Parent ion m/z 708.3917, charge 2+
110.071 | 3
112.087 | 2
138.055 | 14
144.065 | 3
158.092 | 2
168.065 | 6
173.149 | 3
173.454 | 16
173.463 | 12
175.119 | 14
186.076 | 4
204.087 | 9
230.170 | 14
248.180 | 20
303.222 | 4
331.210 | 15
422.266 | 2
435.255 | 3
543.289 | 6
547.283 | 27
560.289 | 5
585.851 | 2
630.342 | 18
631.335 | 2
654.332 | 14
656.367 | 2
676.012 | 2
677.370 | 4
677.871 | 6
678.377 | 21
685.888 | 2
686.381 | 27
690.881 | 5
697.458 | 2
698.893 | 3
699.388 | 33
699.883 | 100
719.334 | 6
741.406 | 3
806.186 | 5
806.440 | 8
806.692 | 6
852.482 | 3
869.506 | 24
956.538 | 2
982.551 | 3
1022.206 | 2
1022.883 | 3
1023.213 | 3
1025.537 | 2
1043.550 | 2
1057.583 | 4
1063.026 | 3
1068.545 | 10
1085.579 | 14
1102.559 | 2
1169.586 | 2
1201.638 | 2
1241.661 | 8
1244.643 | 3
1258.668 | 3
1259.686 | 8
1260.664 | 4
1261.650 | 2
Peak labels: 699.883 is precursor-NH3++, 699.388 is precursor-H2O++, 547.283 is y5, 869.506 is b6, 331.210 is y3, 175.119 is y1, 230.170 is whole tag, 1085.579 is b8, 1068.545 is b8-NH3, 1241.661 is b10, 543.289 is b8++, 719.334 is y7, 303.222 is a1, 1057.583 is a8, 852.482 is b6-NH3, 435.255 is b6++, 112.087 is immonium R-NH3, 697.458 is b4, 158.092 is y1-NH3, 956.538 is b7
ID: (+229.16)-TPIRGN(+0.98)SEVGR
Reliability: good, 95%
PTMs: a TMT 6/10/11-plex tag on the N-terminus and deamidation on N6
Formula: C56[13C]4H103N18[15N]O20
Calculated mass: 1414.7731 Da
Matched intensity: 52%
Bonds covered: 5 of 10
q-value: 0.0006
Precursor neutral mass: 1414.769 Da
Order not fixed by the main ion series: T1-R4, G5-N6, V9-G10

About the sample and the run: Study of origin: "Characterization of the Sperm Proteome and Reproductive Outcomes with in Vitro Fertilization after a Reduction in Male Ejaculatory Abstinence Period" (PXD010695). The sample was prepared from Homo sapiens. The sample: material: sperm from semen; clinical group: normal. Protein digestion was performed with trypsin. Spectra were recorded on Orbitrap Fusion using HCD fragmentation.